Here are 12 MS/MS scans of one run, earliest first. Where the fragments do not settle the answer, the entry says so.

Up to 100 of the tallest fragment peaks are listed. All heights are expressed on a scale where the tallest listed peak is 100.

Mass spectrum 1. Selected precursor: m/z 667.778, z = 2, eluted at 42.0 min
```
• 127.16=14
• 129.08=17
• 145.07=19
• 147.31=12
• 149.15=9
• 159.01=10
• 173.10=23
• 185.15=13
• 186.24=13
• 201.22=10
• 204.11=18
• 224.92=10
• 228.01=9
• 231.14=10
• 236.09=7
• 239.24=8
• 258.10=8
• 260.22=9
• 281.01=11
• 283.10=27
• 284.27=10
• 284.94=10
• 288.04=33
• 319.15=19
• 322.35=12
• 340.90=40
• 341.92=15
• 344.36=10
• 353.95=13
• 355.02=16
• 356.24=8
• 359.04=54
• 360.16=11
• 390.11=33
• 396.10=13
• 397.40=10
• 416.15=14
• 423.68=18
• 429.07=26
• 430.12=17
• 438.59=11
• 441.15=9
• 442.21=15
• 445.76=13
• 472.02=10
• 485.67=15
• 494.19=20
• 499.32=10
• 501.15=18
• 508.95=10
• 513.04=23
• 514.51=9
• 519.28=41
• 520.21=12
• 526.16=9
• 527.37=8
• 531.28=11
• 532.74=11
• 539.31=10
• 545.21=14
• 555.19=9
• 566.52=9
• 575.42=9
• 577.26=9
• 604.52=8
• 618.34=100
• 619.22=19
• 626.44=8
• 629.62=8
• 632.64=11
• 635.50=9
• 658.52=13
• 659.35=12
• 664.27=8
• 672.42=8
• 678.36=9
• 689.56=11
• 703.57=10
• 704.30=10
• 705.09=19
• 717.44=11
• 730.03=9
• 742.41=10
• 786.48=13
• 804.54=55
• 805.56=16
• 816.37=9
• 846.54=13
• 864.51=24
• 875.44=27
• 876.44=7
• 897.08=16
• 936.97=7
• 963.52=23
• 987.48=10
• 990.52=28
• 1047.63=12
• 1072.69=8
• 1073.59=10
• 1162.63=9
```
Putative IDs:
#1 GDN[Deamidated]GDAWVEADGK (firm)
Molecular formula: C55H79N15O24 | Bond coverage: 10 of 12 | Order taken from the database: G1-D2, G12-K13
Peak labels: 204.11 y2; 319.15 y3; 390.11 y4; 519.28 y5; 618.34 y6; 804.54 y7; 875.44 y8; 990.52 y9; 1047.63 y10; 1162.63 y11; 173.10 b2; 288.04 b3; 531.28 b6; 816.37 b8; 129.08 y1-H2O; 442.21 b5-H2O; 145.07 a2; 159.01 immonium W; 520.21 y5 isotope; 619.22 y6 isotope; 805.56 y7 isotope; 876.44 y8 isotope

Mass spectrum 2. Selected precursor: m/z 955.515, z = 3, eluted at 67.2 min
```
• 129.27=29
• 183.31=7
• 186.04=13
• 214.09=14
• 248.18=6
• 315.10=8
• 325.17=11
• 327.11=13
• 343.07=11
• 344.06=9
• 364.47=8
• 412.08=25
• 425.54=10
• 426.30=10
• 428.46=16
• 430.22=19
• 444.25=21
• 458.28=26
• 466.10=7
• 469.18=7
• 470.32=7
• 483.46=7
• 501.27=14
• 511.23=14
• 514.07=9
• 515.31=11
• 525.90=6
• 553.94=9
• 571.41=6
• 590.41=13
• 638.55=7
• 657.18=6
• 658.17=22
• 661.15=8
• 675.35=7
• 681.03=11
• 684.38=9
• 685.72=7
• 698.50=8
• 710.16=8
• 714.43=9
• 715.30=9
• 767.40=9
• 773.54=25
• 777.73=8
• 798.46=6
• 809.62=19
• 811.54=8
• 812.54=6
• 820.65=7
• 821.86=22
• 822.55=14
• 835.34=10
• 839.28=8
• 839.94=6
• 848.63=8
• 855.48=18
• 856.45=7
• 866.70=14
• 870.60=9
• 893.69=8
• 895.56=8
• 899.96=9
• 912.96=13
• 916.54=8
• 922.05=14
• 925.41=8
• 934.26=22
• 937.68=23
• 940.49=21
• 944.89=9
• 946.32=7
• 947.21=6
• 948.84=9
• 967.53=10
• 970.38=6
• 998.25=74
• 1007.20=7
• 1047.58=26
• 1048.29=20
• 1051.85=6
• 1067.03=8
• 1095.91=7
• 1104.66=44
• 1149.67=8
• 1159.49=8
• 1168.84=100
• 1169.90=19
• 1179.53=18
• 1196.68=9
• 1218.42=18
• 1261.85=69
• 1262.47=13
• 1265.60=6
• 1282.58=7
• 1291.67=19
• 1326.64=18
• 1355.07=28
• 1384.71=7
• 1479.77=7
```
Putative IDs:
#1 [Carbamidomethyl]-VGESVEIVGIRPTTTTTVTGVEMFRK (fair)
Peak labels: 809.62 y6; 866.70 y7; 967.53 y8; 835.34 y15++; 912.96 y16++; 998.25 y18++; 1047.58 y19++; 1168.84 y21++; 1218.42 y22++; 1261.85 y23++; 1326.64 y24++; 1355.07 y25++; 214.09 b2; 343.07 b3; 430.22 b4; 658.17 b6; 870.60 b8; 1196.68 b11; 899.96 b17++; 1149.67 y10-H2O; 325.17 b3-H2O; 511.23 b5-H2O; 940.49 b18-H2O++; 186.04 a2; 315.10 a3; 501.27 a5; 129.27 a1 or y1-H2O

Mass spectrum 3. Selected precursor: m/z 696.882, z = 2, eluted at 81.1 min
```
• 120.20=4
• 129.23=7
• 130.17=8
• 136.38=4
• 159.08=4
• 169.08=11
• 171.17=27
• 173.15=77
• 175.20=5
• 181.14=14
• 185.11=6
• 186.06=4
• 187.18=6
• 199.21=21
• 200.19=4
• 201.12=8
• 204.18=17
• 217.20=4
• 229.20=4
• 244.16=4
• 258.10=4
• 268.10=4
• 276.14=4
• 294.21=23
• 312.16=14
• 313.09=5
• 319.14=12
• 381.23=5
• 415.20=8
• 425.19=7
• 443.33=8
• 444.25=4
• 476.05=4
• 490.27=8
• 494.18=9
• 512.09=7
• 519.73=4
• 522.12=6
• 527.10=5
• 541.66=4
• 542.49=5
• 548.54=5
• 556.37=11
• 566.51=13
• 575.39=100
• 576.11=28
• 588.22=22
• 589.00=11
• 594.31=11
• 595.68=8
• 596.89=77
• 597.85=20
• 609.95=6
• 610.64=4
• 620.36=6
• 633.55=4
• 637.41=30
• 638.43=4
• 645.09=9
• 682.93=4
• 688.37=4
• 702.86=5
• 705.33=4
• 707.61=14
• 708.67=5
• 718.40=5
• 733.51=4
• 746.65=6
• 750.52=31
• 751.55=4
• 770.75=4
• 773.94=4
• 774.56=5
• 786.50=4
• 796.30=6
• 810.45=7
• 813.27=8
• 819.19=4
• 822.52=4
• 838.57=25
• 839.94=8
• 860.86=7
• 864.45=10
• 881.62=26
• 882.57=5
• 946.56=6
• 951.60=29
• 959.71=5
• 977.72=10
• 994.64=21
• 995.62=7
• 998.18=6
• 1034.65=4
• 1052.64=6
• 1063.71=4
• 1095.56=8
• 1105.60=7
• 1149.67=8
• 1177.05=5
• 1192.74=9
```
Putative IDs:
#1 SIPTLMIFK[Carbamyl]DGK (good)
Molecular formula: C63H105N15O18S | Bond coverage: 8 of 11 | Order taken from the database: S1-I2, P3-T4, G11-K12
Peak labels: 204.18 y2; 319.14 y3; 490.27 y4; 637.41 y5; 750.52 y6; 881.62 y7; 994.64 y8; 1192.74 y10; 596.89 y10++; 201.12 b2; 129.23 y1-H2O; 130.17 y1-NH3; 187.18 y2-NH3; 620.36 y5-NH3; 733.51 y6-NH3; 864.45 y7-NH3; 381.23 b4-H2O; 173.15 a2; 120.20 immonium F; 638.43 y5 isotope; 751.55 y6 isotope; 882.57 y7 isotope; 995.62 y8 isotope

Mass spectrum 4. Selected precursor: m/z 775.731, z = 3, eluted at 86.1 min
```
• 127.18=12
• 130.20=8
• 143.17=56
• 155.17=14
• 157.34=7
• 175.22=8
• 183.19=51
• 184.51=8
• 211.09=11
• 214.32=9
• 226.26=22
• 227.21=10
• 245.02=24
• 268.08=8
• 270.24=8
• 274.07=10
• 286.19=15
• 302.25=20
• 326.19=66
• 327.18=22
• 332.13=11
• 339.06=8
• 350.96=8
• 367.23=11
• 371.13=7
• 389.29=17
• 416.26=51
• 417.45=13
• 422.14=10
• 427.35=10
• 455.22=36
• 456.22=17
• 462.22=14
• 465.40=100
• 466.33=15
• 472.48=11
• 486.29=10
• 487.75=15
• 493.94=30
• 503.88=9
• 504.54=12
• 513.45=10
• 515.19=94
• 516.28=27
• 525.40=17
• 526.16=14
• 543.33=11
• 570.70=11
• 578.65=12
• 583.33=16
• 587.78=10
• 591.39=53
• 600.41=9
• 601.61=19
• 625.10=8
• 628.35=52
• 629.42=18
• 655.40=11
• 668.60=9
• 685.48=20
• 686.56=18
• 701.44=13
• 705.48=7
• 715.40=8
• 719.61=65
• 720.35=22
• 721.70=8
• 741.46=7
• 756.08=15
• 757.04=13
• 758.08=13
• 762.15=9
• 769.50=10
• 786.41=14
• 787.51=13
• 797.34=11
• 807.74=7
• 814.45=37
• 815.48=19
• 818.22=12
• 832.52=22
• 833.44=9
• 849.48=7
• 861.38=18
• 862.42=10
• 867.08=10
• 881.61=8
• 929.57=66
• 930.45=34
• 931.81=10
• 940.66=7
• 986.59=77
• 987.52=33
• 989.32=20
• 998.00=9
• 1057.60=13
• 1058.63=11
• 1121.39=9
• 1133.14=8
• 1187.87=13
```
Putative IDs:
#1 [Carbamidomethyl]-IMNVIGEPIDEAGPIQSDTLR (fair)
Peak labels: 175.22 y1; 389.29 y3; 591.39 y5; 719.61 y6; 832.52 y7; 929.57 y8; 465.40 y8++; 986.59 y9; 493.94 y9++; 1057.60 y10; 849.48 y16++; 302.25 b2; 416.26 b3; 515.19 b4; 628.35 b5; 685.48 b6; 814.45 b7; 270.24 y2-H2O; 486.29 y4-H2O; 701.44 y6-H2O; 143.17 a1; 600.41 a5; 417.45 b3 isotope; 516.28 b4 isotope; 629.42 b5 isotope; 833.44 y7 isotope; 930.45 y8 isotope; 987.52 y9 isotope; 1058.63 y10 isotope

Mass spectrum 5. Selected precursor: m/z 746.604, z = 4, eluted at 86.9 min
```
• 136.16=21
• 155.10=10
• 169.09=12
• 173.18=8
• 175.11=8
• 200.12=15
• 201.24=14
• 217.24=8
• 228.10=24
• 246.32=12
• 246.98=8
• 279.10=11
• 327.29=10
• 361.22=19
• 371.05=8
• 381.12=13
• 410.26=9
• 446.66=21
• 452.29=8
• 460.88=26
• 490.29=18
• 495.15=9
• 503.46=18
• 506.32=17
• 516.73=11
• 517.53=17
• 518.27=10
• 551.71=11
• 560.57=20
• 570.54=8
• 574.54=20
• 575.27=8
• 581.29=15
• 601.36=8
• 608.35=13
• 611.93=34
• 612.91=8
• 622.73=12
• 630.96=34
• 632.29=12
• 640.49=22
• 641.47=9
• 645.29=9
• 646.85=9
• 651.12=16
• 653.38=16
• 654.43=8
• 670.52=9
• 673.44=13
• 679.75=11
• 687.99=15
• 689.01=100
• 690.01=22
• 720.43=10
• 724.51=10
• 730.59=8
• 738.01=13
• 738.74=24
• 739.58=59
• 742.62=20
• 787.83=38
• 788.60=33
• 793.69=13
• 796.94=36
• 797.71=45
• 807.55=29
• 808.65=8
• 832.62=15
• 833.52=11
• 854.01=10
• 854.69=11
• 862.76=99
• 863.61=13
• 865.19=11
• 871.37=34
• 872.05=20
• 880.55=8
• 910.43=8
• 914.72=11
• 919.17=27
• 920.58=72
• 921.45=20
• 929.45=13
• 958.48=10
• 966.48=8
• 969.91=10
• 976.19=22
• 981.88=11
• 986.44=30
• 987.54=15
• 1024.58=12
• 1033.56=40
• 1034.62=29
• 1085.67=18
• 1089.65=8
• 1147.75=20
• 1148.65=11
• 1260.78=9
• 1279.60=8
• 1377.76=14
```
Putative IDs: none found

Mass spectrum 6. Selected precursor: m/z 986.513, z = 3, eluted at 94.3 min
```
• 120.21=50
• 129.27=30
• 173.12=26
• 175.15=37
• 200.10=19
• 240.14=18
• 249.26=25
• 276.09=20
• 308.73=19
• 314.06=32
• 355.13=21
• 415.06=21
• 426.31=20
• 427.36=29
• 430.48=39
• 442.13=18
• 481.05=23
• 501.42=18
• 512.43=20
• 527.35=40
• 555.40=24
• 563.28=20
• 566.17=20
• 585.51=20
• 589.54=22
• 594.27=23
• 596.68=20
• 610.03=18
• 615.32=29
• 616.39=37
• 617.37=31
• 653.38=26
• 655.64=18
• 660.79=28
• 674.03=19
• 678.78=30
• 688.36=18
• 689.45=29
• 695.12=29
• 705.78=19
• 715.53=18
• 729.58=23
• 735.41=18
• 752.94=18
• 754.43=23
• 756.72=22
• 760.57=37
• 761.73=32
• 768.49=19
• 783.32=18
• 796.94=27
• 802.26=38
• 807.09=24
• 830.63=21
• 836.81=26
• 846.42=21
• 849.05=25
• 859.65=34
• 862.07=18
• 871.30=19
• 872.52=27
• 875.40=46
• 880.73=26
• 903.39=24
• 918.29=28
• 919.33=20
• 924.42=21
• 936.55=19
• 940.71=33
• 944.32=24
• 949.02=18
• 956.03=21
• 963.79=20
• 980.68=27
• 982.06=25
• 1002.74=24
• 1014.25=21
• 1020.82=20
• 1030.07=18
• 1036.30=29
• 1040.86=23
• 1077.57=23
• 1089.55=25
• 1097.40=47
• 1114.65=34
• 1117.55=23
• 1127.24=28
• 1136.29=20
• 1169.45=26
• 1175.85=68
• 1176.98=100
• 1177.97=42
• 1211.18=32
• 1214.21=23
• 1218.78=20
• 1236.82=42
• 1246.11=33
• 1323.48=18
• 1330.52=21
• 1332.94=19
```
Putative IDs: unidentified

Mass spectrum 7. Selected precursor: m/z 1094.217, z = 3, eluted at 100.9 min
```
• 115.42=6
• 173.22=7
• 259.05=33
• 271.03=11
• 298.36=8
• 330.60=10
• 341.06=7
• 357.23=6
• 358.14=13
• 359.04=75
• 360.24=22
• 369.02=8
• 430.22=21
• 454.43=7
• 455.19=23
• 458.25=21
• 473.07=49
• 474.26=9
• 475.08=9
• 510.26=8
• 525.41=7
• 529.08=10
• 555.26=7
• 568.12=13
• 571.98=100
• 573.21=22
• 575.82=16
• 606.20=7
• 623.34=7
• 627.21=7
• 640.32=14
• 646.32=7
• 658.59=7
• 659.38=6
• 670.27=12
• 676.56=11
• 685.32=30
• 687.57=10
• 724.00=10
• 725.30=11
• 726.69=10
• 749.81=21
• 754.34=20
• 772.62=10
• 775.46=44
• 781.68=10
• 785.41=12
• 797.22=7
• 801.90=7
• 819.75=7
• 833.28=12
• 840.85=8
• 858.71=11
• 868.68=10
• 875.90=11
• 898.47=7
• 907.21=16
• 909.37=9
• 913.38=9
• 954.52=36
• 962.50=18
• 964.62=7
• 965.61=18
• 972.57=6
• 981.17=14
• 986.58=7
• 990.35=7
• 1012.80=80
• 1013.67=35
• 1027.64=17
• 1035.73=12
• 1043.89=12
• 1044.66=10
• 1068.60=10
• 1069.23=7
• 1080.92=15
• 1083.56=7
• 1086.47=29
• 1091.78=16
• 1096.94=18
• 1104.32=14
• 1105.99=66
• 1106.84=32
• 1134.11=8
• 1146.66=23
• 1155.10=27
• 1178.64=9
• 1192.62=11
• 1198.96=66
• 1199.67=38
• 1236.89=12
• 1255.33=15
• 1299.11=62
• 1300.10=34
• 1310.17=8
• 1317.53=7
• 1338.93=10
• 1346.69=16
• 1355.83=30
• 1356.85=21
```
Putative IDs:
#1 [Carbamyl]-ASGVDVISLSVGEPDFDTPDHIKEAAIDAIR (good)
Molecular formula: C142H226N38O51 | Bond coverage: 16 of 30 | Order taken from the database: A1-G3, G12-E13, P14-F16, T18-P19, D20-H21, K23-D28, A29-R31
Peak labels: 359.04 y3; 986.58 y9; 676.56 y12++; 775.46 y14++; 833.28 y15++; 1012.80 y18++; 1105.99 y20++; 1155.10 y21++; 1198.96 y22++; 1255.33 y23++; 1299.11 y24++; 259.05 b3; 358.14 b4; 473.07 b5; 571.98 b6; 685.32 b7; 972.57 b10; 965.61 b19++; 1091.78 b21++; 271.03 y2-NH3; 640.32 y6-H2O; 754.34 b8-H2O

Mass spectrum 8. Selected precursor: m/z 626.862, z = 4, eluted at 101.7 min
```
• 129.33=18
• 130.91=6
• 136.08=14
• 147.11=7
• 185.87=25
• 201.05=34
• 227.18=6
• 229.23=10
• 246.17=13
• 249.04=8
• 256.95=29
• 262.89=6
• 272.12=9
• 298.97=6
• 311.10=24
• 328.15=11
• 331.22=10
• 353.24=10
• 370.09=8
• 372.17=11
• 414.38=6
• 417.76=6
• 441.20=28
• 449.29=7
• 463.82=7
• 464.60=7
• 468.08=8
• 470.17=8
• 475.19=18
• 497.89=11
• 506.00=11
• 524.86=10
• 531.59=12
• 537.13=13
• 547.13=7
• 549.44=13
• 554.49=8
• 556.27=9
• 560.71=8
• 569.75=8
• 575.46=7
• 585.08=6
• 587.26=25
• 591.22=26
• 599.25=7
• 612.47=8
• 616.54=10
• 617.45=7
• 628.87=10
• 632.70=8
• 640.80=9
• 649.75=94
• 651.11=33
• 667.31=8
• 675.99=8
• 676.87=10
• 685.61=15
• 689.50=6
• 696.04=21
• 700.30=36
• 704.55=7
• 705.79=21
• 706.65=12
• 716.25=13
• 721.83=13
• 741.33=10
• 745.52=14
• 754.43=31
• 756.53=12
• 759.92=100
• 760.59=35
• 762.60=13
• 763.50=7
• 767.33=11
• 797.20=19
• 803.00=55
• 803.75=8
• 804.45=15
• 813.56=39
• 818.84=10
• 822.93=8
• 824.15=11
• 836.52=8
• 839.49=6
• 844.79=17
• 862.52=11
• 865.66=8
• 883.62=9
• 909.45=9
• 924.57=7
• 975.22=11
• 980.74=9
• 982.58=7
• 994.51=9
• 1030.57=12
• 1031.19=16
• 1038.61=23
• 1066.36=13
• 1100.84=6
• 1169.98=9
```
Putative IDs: no confident match

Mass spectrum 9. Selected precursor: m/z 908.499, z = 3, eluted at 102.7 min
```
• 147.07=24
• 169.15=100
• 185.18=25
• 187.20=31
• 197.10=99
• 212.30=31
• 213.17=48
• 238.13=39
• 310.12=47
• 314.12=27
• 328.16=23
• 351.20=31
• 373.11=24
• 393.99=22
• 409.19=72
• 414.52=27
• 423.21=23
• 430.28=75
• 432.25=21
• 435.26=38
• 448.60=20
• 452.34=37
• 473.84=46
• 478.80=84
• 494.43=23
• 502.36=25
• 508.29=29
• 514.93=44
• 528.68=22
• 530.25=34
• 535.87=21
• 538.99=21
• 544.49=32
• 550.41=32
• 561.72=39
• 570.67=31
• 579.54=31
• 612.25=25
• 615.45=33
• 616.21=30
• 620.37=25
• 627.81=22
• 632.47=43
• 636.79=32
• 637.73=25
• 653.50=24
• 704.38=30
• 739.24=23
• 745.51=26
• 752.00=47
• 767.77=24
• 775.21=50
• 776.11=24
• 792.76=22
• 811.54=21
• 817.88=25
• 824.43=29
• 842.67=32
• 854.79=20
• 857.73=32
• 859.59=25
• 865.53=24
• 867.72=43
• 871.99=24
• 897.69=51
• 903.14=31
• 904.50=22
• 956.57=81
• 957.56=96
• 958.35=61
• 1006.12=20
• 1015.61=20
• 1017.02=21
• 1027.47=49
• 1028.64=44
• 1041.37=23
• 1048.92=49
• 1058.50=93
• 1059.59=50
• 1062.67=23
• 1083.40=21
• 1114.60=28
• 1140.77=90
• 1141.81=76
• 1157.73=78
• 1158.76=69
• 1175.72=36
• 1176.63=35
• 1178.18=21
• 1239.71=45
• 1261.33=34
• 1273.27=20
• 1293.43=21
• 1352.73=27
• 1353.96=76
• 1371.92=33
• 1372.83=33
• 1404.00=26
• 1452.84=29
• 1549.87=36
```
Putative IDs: unidentified

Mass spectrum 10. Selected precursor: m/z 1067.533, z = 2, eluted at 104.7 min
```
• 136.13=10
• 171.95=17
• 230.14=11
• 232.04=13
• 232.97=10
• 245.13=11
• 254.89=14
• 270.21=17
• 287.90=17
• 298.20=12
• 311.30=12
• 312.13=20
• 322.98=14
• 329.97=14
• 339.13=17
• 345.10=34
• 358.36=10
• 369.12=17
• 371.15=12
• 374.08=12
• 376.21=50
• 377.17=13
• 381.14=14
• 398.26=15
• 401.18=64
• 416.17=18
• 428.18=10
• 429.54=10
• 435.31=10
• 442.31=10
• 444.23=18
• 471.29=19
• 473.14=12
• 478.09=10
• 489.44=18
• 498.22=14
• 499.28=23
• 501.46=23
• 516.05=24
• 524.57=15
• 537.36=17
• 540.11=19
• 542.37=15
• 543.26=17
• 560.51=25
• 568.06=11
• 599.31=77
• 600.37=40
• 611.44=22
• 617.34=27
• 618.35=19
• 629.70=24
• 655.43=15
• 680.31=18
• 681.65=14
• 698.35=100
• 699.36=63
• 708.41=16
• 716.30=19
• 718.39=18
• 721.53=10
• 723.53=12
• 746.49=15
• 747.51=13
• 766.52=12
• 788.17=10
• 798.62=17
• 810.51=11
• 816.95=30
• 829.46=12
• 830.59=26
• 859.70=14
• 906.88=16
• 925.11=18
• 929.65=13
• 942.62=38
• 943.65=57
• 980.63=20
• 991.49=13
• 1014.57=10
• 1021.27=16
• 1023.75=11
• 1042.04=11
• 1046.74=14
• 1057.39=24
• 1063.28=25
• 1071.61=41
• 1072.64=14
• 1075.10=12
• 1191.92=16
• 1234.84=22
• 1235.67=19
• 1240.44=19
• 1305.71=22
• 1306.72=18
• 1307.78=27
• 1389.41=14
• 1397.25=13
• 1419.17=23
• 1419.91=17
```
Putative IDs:
#1 [Carbamyl]-GATGADTVIAYEPVWAIGSGR (good)
Molecular formula: C94H144N26O31 | Bond coverage: 13 of 20 | Order taken from the database: G1-A2, T3-A5, D6-T7, P13-V14, G18-S19, G20-R21
Peak labels: 232.04 y2; 376.21 y4; 489.44 y5; 560.51 y6; 746.49 y7; 942.62 y9; 1071.61 y10; 1234.84 y11; 1305.71 y12; 171.95 b2; 401.18 b5; 617.34 b7; 716.30 b8; 829.46 b9; 471.29 y5-H2O; 542.37 y6-H2O; 312.13 b4-H2O; 498.22 b6-H2O; 599.31 b7-H2O; 698.35 b8-H2O; 245.13 a3; 136.13 immonium Y; 377.17 y4 isotope; 600.37 b7-H2O isotope; 1072.64 y10 isotope; 1235.67 y11 isotope; 1306.72 y12 isotope

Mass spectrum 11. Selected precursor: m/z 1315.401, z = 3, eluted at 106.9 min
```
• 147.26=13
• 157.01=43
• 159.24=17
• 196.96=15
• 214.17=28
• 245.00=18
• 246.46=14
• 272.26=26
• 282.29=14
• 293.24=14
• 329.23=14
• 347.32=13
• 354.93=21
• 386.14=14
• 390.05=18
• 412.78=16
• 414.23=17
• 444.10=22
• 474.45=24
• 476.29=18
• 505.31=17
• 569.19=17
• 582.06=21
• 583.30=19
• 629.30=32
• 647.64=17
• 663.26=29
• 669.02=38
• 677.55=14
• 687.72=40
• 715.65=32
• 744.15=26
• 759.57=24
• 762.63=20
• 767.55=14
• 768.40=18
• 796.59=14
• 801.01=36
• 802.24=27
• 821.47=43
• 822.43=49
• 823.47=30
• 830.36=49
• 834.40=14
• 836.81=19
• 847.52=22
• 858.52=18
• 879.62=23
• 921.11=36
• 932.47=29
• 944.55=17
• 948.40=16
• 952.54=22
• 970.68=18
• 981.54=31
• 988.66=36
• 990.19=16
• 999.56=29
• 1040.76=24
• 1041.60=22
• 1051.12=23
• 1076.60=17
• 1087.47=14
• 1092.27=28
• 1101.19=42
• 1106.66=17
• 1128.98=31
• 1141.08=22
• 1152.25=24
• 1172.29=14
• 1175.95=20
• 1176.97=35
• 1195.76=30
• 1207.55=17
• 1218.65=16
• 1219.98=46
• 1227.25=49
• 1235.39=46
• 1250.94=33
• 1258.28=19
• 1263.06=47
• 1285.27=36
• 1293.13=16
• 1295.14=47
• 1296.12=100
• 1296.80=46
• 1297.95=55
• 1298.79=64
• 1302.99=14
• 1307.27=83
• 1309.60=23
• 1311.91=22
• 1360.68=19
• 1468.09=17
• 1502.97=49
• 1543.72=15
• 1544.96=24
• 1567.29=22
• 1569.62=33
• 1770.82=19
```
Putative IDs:
#1 ALEAFVIGLLTIIFVC[Carbamidomethyl]FGLQIAMAAPPIQAVLGGFVPS (speculative)
Peak labels: 1087.47 y11; 1195.76 b22++; 1296.80 b24++; 157.01 a2; 1309.60 precursor-H2O+++

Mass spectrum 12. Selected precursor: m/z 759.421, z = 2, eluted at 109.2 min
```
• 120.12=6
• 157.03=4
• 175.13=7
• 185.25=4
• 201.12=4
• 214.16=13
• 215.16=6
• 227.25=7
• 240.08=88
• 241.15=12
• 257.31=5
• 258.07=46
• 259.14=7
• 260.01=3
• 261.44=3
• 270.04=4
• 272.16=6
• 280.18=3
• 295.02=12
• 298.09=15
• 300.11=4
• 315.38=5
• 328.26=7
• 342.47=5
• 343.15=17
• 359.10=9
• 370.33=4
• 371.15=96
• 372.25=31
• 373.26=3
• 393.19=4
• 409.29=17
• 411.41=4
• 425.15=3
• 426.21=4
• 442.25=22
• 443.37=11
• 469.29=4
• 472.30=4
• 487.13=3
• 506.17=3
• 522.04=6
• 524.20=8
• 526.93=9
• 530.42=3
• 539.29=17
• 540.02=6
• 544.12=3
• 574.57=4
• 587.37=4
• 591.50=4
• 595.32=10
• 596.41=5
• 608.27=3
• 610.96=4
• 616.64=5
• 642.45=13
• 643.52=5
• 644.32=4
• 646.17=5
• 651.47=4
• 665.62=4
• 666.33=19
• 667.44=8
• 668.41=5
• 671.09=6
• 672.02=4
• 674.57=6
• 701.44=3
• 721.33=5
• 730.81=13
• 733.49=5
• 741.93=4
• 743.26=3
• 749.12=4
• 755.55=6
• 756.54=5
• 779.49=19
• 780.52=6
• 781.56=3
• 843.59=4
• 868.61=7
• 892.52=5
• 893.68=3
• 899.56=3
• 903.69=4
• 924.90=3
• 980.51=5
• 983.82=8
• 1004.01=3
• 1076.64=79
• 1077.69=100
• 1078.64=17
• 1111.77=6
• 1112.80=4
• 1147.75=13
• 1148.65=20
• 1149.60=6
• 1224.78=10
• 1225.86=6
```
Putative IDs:
#1 [Carbamyl]-TLIAPSILAADFSR (tentative)
#2 [Carbamyl]-TLLAPSILAADFSR (tentative)
The I/L forms fit the peaks equally well.
Peak labels, taking the likeliest candidate: 175.13 y1; 409.29 y3; 524.20 y4; 595.32 y5; 666.33 y6; 779.49 y7; 892.52 y8; 1076.64 y10; 1147.75 y11; 258.07 b2; 371.15 b3; 442.25 b4; 539.29 b5; 240.08 b2-H2O; 608.27 b6-H2O; 343.15 a3; 120.12 immonium F; 372.25 b3 isotope; 667.44 y6 isotope; 780.52 y7 isotope; 893.68 y8 isotope

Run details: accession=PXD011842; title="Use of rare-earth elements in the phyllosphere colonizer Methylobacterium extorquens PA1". The specimen is from Methylorubrum extorquens PA1. Protease used: trypsin. Instrument: Orbitrap Fusion (fragmentation by HCD). Fragment masses are of low resolution, good to about 0.5 m/z.